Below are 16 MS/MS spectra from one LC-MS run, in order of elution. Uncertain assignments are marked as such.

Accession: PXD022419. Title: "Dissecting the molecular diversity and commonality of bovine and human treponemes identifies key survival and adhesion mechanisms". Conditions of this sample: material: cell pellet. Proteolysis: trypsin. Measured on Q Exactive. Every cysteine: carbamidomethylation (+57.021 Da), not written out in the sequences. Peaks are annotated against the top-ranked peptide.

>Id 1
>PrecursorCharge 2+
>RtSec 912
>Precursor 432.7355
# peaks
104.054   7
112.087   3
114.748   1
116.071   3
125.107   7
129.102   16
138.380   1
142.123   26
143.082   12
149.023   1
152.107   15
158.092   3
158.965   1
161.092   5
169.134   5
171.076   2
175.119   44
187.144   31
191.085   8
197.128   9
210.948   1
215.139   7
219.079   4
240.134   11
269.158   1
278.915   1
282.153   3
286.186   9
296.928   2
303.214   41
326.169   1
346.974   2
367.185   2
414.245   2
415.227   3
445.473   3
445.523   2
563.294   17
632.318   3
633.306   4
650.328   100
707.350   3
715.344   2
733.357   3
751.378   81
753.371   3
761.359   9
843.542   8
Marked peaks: 175.119 (y1), 303.214 (y2), 563.294 (y4), 282.153 (y4^2+), 650.328 (y5), 751.378 (y6), 215.139 (b2), 158.092 (y1-NH3), 286.186 (y2-NH3), 414.245 (y3-H2O), 415.227 (y3-NH3), 632.318 (y5-H2O), 633.306 (y5-NH3), 367.185 (y6-H2O^2+), 197.128 (b2-H2O), 187.144 (a2), 191.085 (int. SM-CO), 219.079 (int. SM), 104.054 (Imm-M), 112.087 (Imm-R-NH3)
Best hit: LTSMEKR
Certainty: 0.99
Not ruled out: none found
Mass error: +3.4 ppm
Source protein: Uncharacterized protein (FUT82_06465, A0A0B7GV07)
Order not shown by the fragments: M4-E5

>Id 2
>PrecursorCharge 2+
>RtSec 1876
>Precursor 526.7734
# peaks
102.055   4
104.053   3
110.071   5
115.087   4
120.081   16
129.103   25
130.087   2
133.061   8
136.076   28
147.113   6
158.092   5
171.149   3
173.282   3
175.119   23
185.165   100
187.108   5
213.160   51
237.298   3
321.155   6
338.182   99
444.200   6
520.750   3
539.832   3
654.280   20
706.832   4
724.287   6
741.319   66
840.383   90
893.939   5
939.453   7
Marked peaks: 175.119 (y1), 338.182 (y2), 654.280 (y5), 741.319 (y6), 840.383 (y7), 939.453 (y8), 213.160 (b2), 158.092 (y1-NH3), 321.155 (y2-NH3), 724.287 (y6-NH3), 185.165 (a2), 187.108 (int. VS), 136.076 (Imm-Y)
Best hit: LVVSSNDYR
Certainty: 0.99
Not ruled out: none found
Mass error: +2.3 ppm
Order not shown by the fragments: S5-D7

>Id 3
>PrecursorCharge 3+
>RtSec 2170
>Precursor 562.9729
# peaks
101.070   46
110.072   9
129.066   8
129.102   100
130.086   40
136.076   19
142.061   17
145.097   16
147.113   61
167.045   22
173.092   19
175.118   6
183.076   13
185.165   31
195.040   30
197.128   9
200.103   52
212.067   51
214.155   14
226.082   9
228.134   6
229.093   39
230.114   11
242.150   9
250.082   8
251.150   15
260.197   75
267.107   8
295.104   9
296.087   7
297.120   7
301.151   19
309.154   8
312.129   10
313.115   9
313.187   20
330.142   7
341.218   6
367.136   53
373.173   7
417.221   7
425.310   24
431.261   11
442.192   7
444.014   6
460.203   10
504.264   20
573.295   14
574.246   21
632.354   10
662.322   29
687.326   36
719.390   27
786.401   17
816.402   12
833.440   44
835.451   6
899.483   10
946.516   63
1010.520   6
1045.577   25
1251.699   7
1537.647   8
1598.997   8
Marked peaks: 147.113 (y1), 260.197 (y2), 504.264 (y4), 632.354 (y5), 719.390 (y6), 833.440 (y7), 417.221 (y7^2+), 946.516 (y8), 1045.577 (y9), 229.093 (b2), 330.142 (b3), 129.102 (y1-H2O), 130.086 (y1-NH3), 816.402 (y7-NH3), 212.067 (b2-NH3), 312.129 (b3-H2O), 313.115 (b3-NH3), 301.151 (int. TAQ), 313.187 (int. AQL), 341.218 (int. QLV), 373.173 (int. KED), 460.203 (int. SKED), 101.070 (Imm-Q)
Best hit: NNTAQLVINSKEDIK
Certainty: 0.99
Not ruled out: none found
Mass error: +1.2 ppm
Source protein: Uncharacterized protein (TPHV1_30160, A0A0B7GZ68)
Order not shown by the fragments: A4-L6, E12-D13

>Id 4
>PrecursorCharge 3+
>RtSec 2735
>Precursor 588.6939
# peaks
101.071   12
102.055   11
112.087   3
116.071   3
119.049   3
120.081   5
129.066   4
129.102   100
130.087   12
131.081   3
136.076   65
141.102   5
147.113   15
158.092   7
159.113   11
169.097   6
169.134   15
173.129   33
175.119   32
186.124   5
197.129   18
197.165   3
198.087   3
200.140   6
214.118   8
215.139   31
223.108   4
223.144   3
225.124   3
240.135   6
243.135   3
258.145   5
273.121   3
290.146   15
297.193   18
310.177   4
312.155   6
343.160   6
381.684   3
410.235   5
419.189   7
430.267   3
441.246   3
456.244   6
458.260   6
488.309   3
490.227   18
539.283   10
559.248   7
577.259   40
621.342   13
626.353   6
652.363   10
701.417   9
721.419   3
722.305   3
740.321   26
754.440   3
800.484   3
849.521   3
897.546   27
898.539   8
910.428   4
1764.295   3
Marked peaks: 147.113 (y1), 488.309 (y4), 701.417 (y6), 800.484 (y7), 897.546 (y8), 258.145 (b2), 458.260 (b4), 626.353 (b6), 754.440 (b7), 129.102 (y1-H2O), 130.087 (y1-NH3), 240.135 (b2-H2O), 849.521 (b8-H2O), 430.267 (a4), 102.055 (Imm-E)
Best hit: KESIPAKIPVNVELVK
Certainty: 0.90
Not ruled out: none found
Mass error: +2.4 ppm
Order not shown by the fragments: K1-E2, S3-I4, P5-A6, N11-V12, E13-V15

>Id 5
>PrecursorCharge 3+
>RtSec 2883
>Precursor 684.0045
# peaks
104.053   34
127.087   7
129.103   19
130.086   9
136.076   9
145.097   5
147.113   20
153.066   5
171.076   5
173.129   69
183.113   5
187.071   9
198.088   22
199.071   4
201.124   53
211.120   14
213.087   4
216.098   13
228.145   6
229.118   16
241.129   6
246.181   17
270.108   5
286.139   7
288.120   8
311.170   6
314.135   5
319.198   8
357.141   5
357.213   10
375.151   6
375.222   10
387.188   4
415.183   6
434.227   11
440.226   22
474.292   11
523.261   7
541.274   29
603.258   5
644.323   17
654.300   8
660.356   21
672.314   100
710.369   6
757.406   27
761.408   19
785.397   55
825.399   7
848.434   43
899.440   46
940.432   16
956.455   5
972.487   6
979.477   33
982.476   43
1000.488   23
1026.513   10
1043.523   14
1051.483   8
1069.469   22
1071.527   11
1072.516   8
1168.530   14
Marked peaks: 147.113 (y1), 246.181 (y2), 375.222 (y3), 474.292 (y4), 660.356 (y6), 761.408 (y7), 848.434 (y8), 979.477 (y9), 228.145 (b2), 440.226 (b4), 541.274 (b5), 672.314 (b6), 785.397 (b7), 899.440 (b8), 1000.488 (b9), 1071.527 (b10), 129.103 (y1-H2O), 130.086 (y1-NH3), 357.213 (y3-H2O), 211.120 (b2-NH3), 523.261 (b5-H2O), 654.300 (b6-H2O), 982.476 (b9-H2O), 644.323 (a6), 757.406 (a7), 972.487 (a9), 1043.523 (a10), 187.071 (int. GE), 198.088 (int. NT-H2O), 213.087 (int. PD), 216.098 (int. NT), 229.118 (int. EV), 270.108 (int. TGE-H2O), 286.139 (int. GEV), 288.120 (int. TGE), 314.135 (int. PDT), 375.151 (int. STGE), 387.188 (int. TGEV), 415.183 (int. GEVE), 104.053 (Imm-M)
Best hit: ARPDTMINTAMSTGEVEVK
Certainty: 0.99
Not ruled out: none found
Mass error: +2.2 ppm
Source protein: Aspartate--tRNA ligase (aspS, A0A0B7GXJ0)
Order not shown by the fragments: A1-R2, P3-D4, G14-E15
Looks chimeric with: SLVEDDYLDTAK (2+), giving 201.124 (b2), 319.198 (y3), 434.227 (y4), 710.369 (y6), 825.399 (y7), 940.432 (y8), 1069.469 (y9), 1168.530 (y10)

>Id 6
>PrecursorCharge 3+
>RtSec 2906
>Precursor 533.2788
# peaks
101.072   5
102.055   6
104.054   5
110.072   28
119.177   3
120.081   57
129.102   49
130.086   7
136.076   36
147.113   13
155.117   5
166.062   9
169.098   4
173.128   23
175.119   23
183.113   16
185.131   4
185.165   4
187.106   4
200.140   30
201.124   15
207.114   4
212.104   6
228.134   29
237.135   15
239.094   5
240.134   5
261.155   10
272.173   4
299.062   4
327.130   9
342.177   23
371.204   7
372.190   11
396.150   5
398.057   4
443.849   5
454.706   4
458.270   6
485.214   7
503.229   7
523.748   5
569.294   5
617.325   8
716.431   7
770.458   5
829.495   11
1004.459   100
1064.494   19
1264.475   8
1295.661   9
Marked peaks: 147.113 (y1), 261.155 (y2), 617.325 (y5), 228.134 (b2), 342.177 (b3), 129.102 (y1-H2O), 130.086 (y1-NH3), 371.204 (y3-H2O), 372.190 (y3-NH3), 200.140 (a2), 101.072 (Imm-Q)
Best hit: NLNIPNDSIDIQNK
Certainty: 0.90
Not ruled out: none found
Mass error: +2.4 ppm
Source protein: NAD-dependent epimerase/dehydratase domain-containing protein (TPHV1_10084, A0A0B7GUQ1)
Order not shown by the fragments: N1-L2, I4-I9, D10-Q12

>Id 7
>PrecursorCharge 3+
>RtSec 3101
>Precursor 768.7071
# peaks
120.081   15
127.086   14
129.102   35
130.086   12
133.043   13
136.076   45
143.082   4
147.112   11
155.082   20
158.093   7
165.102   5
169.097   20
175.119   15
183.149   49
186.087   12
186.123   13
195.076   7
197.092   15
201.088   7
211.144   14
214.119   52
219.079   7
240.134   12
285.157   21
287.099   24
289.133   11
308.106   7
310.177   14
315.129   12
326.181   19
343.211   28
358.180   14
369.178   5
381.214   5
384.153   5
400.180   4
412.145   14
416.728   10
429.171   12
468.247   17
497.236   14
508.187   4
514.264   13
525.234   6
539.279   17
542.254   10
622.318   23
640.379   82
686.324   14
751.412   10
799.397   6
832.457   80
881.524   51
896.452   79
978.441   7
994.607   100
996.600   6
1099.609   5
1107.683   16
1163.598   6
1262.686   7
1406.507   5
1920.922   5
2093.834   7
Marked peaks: 147.112 (y1), 310.177 (y2), 381.214 (y3), 468.247 (y4), 539.279 (y5), 686.324 (y6), 799.397 (y7), 896.452 (y8), 1163.598 (y11), 214.119 (b2), 285.157 (b3), 978.441 (b8), 129.102 (y1-H2O), 130.086 (y1-NH3), 622.318 (y6-CH4SO), 832.457 (y8-CH4SO), 1099.609 (y11-CH4SO), 1262.686 (y12-CH4SO), 197.092 (b2-NH3), 186.123 (a2), 315.129 (int. NAE), 358.180 (int. PIM[+15.9949]), 508.187 (int. AEFC), 120.081 (Imm-F), 133.043 (Imm-C(cam)), 136.076 (Imm-Y)
Best hit: VNAEFCKEYGPLPIM[+15.9949]ASAYK
Certainty: 0.99
Not ruled out: none found
Mass error: +1.2 ppm
Source protein: Sugar ABC transporter substrate-binding protein (FUT82_05780, A0AAE6M7A2)
Order not shown by the fragments: V1-N2, E4-E8, G10-L12

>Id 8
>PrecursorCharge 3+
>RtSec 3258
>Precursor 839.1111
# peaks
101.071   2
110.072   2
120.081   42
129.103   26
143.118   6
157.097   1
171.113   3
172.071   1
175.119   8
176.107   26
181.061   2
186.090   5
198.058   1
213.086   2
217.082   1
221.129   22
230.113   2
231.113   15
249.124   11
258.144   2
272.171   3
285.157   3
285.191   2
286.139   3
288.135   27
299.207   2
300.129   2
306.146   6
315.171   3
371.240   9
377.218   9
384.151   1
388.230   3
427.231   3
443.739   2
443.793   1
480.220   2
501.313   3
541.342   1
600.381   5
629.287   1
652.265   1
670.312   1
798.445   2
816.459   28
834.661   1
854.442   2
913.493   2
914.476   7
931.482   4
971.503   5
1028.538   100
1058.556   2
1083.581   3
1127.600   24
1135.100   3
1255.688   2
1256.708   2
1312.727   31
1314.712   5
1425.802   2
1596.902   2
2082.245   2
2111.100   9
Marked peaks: 175.119 (y1), 388.230 (y4), 501.313 (y5), 600.381 (y6), 816.459 (y8), 931.482 (y9), 1028.538 (y10), 1127.600 (y11), 1255.688 (y12), 1312.727 (y13), 1425.802 (y14), 913.493 (y18^2+), 2111.100 (y21), 249.124 (b2), 306.146 (b3), 798.445 (y8-H2O), 854.442 (y17-NH3^2+), 231.113 (b2-H2O), 288.135 (b3-H2O), 221.129 (a2), 129.103 (int. GV-CO), 143.118 (int. GI-CO), 157.097 (int. GV), 171.113 (int. GI), 172.071 (int. GN), 213.086 (int. PD), 217.082 (int. DT), 230.113 (int. TQ), 258.144 (int. TGV), 285.157 (int. GNI), 285.191 (int. GKV), 286.139 (int. GID), 299.207 (int. IGK), 300.129 (int. QGN), 101.071 (Imm-Q), 120.081 (Imm-F)
Best hit: FTGVGIDTQGNIGKVPDSEVIAAAR
Certainty: 0.99
Not ruled out: none found
Mass error: +1.5 ppm
Order not shown by the fragments: F1-T2, G5-D7, T8-N11, S18-E19

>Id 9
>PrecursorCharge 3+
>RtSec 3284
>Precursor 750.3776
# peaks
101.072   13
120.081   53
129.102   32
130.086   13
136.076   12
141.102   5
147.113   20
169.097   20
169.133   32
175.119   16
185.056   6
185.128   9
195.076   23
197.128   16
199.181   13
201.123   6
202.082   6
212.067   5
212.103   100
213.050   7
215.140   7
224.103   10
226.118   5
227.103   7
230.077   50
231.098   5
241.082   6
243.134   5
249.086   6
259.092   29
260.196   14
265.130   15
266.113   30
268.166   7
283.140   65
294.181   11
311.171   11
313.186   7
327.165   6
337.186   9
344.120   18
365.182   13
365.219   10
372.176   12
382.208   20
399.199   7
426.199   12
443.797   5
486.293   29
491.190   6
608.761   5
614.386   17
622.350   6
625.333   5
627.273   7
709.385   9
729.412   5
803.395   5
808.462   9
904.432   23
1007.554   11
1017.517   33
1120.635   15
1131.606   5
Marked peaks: 147.113 (y1), 260.196 (y2), 486.293 (y4), 614.386 (y5), 729.412 (y6), 230.077 (b2), 344.120 (b3), 491.190 (b4), 129.102 (y1-H2O), 130.086 (y1-NH3), 212.067 (b2-H2O), 213.050 (b2-NH3), 202.082 (a2), 311.171 (int. PVN), 426.199 (int. PVND), 120.081 (Imm-F)
Best hit: NDNFPVNDSGFTVIDKPEIK
Certainty: 0.90
Not ruled out: none found
Mass error: +4.4 ppm
Order not shown by the fragments: N1-D2, P5-I14, P17-E18

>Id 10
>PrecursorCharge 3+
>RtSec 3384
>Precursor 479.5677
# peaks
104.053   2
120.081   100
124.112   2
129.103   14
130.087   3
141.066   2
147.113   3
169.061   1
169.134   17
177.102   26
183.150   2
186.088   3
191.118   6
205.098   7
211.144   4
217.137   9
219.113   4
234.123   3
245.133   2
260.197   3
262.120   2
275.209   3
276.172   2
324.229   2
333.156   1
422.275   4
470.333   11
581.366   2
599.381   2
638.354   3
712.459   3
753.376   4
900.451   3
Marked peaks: 147.113 (y1), 275.209 (y2), 422.275 (y3), 638.354 (y5), 753.376 (y6), 900.451 (y7), 205.098 (b2), 129.103 (y1-H2O), 130.087 (y1-NH3), 177.102 (a2), 186.088 (int. AN), 191.118 (int. FA-CO), 219.113 (int. FA), 234.123 (int. NF-CO), 262.120 (int. NF), 276.172 (int. FK), 333.156 (int. FAN), 120.081 (Imm-F)
Best hit: GFFANFDTDFKK
Certainty: 0.99
Not ruled out: none found
Mass error: +2.8 ppm
Order not shown by the fragments: G1-F2, F3-N5, T8-D9

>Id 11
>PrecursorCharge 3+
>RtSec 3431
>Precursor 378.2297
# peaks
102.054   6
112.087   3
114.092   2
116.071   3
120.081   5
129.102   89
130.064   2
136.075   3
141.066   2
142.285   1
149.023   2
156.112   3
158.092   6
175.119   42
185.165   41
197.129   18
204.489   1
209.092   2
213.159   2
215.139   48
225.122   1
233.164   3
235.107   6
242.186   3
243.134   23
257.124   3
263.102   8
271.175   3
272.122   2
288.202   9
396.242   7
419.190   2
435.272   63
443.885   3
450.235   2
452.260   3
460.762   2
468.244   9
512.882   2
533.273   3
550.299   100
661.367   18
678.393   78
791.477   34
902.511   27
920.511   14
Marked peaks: 175.119 (y1), 288.202 (y2), 435.272 (y3), 550.299 (y4), 678.393 (y5), 791.477 (y6), 396.242 (y6^2+), 460.762 (y7^2+), 213.159 (b2), 158.092 (y1-NH3), 271.175 (y2-NH3), 533.273 (y4-NH3), 661.367 (y5-NH3), 902.511 (y7-H2O), 185.165 (a2), 215.139 (int. IE-CO), 225.122 (int. IE-H2O), 235.107 (int. DF-CO), 242.186 (int. LK), 243.134 (int. IE), 263.102 (int. DF), 102.054 (Imm-E), 112.087 (Imm-R-NH3), 120.081 (Imm-F)
Best hit: VIELKDFLR
Certainty: 0.55
Not ruled out: LVELKDFLR, probability 0.35

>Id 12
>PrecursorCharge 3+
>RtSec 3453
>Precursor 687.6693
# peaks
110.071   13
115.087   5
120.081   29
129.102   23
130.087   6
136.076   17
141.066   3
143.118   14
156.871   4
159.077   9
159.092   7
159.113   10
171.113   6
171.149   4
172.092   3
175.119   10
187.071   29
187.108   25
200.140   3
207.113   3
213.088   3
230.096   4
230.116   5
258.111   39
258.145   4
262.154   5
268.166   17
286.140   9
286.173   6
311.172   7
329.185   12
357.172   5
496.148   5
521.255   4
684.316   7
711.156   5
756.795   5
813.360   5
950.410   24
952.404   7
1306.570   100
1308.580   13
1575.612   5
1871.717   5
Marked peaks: 175.119 (y1), 262.154 (y2), 521.255 (y4), 684.316 (y5), 813.360 (y6), 950.410 (y7), 1306.570 (y10), 187.071 (b2), 258.111 (b3), 357.172 (b4), 159.077 (a2), 230.116 (a3), 329.185 (a4), 143.118 (int. AV-CO), 159.113 (int. VS-CO), 171.113 (int. AV), 187.108 (int. VS), 286.140 (int. DAV), 110.071 (Imm-H), 136.076 (Imm-Y)
Best hit: ADAVVSVLPCVHEYMQSR
Certainty: 0.99
Not ruled out: none found
Mass error: +2.0 ppm
Order not shown by the fragments: A1-D2, V5-L8, P9-V11, M15-Q16

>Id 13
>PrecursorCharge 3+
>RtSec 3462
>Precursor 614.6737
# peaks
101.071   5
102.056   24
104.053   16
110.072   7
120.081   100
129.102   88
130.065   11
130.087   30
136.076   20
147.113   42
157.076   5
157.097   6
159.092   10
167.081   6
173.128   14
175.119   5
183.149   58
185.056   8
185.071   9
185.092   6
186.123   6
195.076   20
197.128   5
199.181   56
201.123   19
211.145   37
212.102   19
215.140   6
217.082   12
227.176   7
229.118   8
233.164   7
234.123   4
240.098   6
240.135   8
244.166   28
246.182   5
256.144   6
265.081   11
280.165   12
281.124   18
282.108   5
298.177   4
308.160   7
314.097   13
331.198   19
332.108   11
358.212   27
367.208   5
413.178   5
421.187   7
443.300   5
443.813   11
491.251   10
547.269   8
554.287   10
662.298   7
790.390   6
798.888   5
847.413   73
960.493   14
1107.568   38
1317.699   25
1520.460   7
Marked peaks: 147.113 (y1), 244.166 (y2), 331.198 (y3), 547.269 (y5), 662.298 (y6), 790.390 (y7), 847.413 (y8), 960.493 (y9), 1107.568 (y10), 554.287 (y10^2+), 1317.699 (y12), 212.102 (b2), 129.102 (y1-H2O), 130.087 (y1-NH3), 157.097 (y3-H2O^2+), 195.076 (b2-NH3), 281.124 (b3-H2O), 282.108 (b3-NH3), 167.081 (int. PS-H2O), 173.128 (int. SI-CO), 183.149 (int. IP-CO), 185.092 (int. PS), 186.123 (int. GK), 199.181 (int. II-CO), 201.123 (int. SI), 211.145 (int. IP), 217.082 (int. DT), 227.176 (int. II), 280.165 (int. PSI-H2O), 298.177 (int. PSI), 314.097 (int. DTD-H2O), 332.108 (int. DTD), 358.212 (int. PIF), 120.081 (Imm-F)
Best hit: NPSIIPIFIGKDTDSPK
Certainty: 0.99
Not ruled out: none found
Mass error: +3.1 ppm
Source protein: ABC transporter, solute-binding protein (FUT82_12855, A0A0B7H1U7)
Order not shown by the fragments: N1-P2, S3-I5, P6-I7, T13-D14

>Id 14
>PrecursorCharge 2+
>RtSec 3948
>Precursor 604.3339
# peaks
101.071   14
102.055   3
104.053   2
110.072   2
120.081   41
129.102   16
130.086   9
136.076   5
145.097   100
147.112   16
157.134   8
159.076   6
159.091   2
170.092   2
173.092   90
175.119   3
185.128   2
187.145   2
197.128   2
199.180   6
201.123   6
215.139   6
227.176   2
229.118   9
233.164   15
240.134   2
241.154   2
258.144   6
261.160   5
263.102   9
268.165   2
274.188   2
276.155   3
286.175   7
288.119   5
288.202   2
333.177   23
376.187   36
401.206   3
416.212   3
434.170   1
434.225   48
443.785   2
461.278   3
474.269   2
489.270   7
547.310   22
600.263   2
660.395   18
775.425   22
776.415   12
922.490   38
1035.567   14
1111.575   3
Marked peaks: 147.112 (y1), 276.155 (y2), 333.177 (y3), 434.225 (y4), 547.310 (y5), 660.395 (y6), 775.425 (y7), 922.490 (y8), 1035.567 (y9), 173.092 (b2), 286.175 (b3), 129.102 (y1-H2O), 130.086 (y1-NH3), 258.144 (y2-H2O), 416.212 (y4-H2O), 268.165 (b3-H2O), 145.097 (a2), 157.134 (int. AL-CO), 159.076 (int. TG), 185.128 (int. AL), 187.145 (int. IT-CO), 197.128 (int. IT-H2O), 199.180 (int. II-CO), 201.123 (int. DI-CO), 215.139 (int. IT), 227.176 (int. II), 229.118 (int. DI), 233.164 (int. LF-CO), 261.160 (int. LF), 263.102 (int. FD), 288.119 (int. TGE), 376.187 (int. LFD), 401.206 (int. ITGE), 489.270 (int. LFDI), 102.055 (Imm-E), 120.081 (Imm-F)
Best hit: TALFDIITGEK
Certainty: 0.99
Not ruled out: none found
Mass error: +3.0 ppm
Order not shown by the fragments: T1-A2

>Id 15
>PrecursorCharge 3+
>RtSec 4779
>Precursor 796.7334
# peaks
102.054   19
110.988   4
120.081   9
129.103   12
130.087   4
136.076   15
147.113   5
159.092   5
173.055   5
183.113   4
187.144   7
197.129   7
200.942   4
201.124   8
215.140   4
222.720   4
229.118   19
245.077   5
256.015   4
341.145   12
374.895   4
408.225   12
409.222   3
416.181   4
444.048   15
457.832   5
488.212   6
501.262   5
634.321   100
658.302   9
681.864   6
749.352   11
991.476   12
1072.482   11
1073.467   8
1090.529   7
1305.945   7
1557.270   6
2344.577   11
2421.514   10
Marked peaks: 147.113 (y1), 408.225 (y3), 634.321 (y5), 749.352 (y6), 991.476 (y8), 215.140 (b2), 658.302 (b6), 1072.482 (b10), 129.103 (y1-H2O), 130.087 (y1-NH3), 197.129 (b2-H2O), 187.144 (a2), 173.055 (int. GD), 201.124 (int. VE-CO), 229.118 (int. VE), 245.077 (int. DE), 341.145 (int. PEN), 416.181 (int. TENA), 488.212 (int. PENF), 102.054 (Imm-E), 120.081 (Imm-F)
Best hit: LTENAELGDELLVELDPENFK
Certainty: 0.90
Not ruled out: none found
Mass error: +1.7 ppm
Source protein: Transcription termination/antitermination protein NusA (nusA, A0A0B7GWF1)
Order not shown by the fragments: L1-T2, E3-E6, L7-E10, L11-V13, E14-L15, P17-E18, N19-F20

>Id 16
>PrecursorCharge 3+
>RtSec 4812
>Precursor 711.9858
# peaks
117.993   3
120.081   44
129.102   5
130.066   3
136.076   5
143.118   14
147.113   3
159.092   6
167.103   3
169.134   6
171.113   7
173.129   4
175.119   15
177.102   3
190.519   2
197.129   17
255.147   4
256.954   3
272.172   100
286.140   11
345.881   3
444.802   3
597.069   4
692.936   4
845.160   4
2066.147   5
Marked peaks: 175.119 (y1), 272.172 (y2), 171.113 (b2), 286.140 (b3), 255.147 (y2-NH3), 143.118 (a2), 169.134 (int. PV-CO), 197.129 (int. PV), 120.081 (Imm-F), 136.076 (Imm-Y), 159.092 (Imm-W)
Best hit: AVDFPVYFGFECEWDPR
Certainty: 0.90
Not ruled out: none found
Mass error: +2.5 ppm
Source protein: Histidinol-phosphatase (FUT82_11690, A0A0B7GW58)
Order not shown by the fragments: A1-V2, F4-D15